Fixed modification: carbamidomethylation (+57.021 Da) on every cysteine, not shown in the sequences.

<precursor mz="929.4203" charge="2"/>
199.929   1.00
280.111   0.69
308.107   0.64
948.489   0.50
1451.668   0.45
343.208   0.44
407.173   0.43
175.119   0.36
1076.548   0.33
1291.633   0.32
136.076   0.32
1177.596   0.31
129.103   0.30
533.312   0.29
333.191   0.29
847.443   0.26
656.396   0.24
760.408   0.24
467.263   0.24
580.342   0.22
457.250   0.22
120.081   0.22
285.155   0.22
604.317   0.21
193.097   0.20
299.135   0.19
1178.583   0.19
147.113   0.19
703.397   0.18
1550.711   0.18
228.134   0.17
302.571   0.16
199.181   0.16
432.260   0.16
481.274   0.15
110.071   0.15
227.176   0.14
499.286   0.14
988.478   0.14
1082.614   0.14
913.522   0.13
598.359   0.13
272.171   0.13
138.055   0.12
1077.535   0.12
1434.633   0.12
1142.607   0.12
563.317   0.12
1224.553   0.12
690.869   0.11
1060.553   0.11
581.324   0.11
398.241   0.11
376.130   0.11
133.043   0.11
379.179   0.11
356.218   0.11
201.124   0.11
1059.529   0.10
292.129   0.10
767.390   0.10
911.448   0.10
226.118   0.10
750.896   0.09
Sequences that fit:
#1 CFVCNTQTSGVFNPAR	99%
PTMs: only the fixed ones | Molecular formula: C78H120N24O25S2 | Mass error: -2.0 ppm | Explained intensity: 44% | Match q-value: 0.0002 | Protein: protein-tyrosine-phosphatase (GEV33_008376, A0A8J6HGR6) | Position in protein: 1362-1377 | Measured neutral mass: 1856.826 Da
Assignments:
199.929   1.00 (unassigned)
280.111   0.69 (a2+)
308.107   0.64 (b2+)
948.489   0.50 (y9+)
1451.668   0.45 (y13+)
343.208   0.44 (y3+)
407.173   0.43 (b3+)
175.119   0.36 (y1+)
1076.548   0.33 (y10+)
1291.633   0.32 (y12+)
136.076   0.32 (unassigned)
1177.596   0.31 (y11+)
129.103   0.30 (unassigned)
533.312   0.29 (unassigned)
333.191   0.29 (unassigned)
847.443   0.26 (y8+)
656.396   0.24 (unassigned)
760.408   0.24 (y7+)
467.263   0.24 (unassigned)
580.342   0.22 (unassigned)
457.250   0.22 (y4+)
120.081   0.22 (immonium F)
285.155   0.22 (unassigned)
604.317   0.21 (y5+)
193.097   0.20 (unassigned)
299.135   0.19 (unassigned)
1178.583   0.19 (unassigned)
147.113   0.19 (unassigned)
703.397   0.18 (unassigned)
1550.711   0.18 (unassigned)
228.134   0.17 (unassigned)
302.571   0.16 (unassigned)
199.181   0.16 (unassigned)
432.260   0.16 (unassigned)
481.274   0.15 (unassigned)
110.071   0.15 (unassigned)
227.176   0.14 (unassigned)
499.286   0.14 (unassigned)
988.478   0.14 (unassigned)
1082.614   0.14 (unassigned)
913.522   0.13 (unassigned)
598.359   0.13 (unassigned)
272.171   0.13 (unassigned)
138.055   0.12 (unassigned)
1077.535   0.12 (unassigned)
1434.633   0.12 (y13-NH3+)
1142.607   0.12 (unassigned)
563.317   0.12 (unassigned)
1224.553   0.12 (unassigned)
690.869   0.11 (unassigned)
1060.553   0.11 (unassigned)
581.324   0.11 (unassigned)
398.241   0.11 (unassigned)
376.130   0.11 (internal-CNT)
133.043   0.11 (a1+)
379.179   0.11 (a3+)
356.218   0.11 (unassigned)
201.124   0.11 (unassigned)
1059.529   0.10 (y10-NH3+)
292.129   0.10 (unassigned)
767.390   0.10 (unassigned)
911.448   0.10 (unassigned)
226.118   0.10 (unassigned)
750.896   0.09 (unassigned)

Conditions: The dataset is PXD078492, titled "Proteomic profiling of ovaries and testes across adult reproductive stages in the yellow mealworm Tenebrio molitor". The sample under study is from Tenebrio molitor. Sample conditions: material: ovary; time: 1 days post-eclosion. Protein digestion was performed with trypsin. Run on Q Exactive HF, fragmented with HCD.